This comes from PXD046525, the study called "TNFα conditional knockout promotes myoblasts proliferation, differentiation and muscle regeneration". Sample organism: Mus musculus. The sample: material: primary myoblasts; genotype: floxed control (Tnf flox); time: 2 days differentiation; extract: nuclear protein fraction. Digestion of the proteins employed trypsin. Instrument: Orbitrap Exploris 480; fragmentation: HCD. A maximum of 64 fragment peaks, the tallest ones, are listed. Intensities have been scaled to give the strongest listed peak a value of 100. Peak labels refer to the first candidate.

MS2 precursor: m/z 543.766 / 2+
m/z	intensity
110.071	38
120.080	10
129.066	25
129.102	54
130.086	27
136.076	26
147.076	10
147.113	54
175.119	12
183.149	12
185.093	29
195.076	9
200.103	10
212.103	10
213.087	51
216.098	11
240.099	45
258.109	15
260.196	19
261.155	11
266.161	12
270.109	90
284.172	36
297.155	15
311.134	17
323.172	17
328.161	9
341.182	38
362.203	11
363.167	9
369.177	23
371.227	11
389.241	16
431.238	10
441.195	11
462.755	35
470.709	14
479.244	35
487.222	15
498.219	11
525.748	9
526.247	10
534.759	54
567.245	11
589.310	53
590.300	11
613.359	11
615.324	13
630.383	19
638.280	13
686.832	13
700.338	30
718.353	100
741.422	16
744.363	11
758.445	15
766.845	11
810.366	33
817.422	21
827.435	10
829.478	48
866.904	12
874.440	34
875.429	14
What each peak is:
mz,ion
147.113,y1 +K
284.172,y2 +H
431.238,y3 +F
589.310,y5 +SA
718.353,y6 +E
817.422,y7 +V
874.440,y8 +G
213.087,b2 +(+26)-EG
270.109,b3 +G
369.177,b4 +V
498.219,b5 +E
470.709,b9 2+
129.102,y1-H2O
130.086,y1-NH3
266.161,y2-H2O
700.338,y6-H2O
195.076,b2-H2O
567.245,b6-H2O
638.280,b7-H2O
185.093,a2
341.182,a4
534.759,precursor-H2O 2+
110.071,immonium H
120.080,immonium F
Proposed sequence: (+26)-EGGVESAFHK
Confidence: tentative, 60%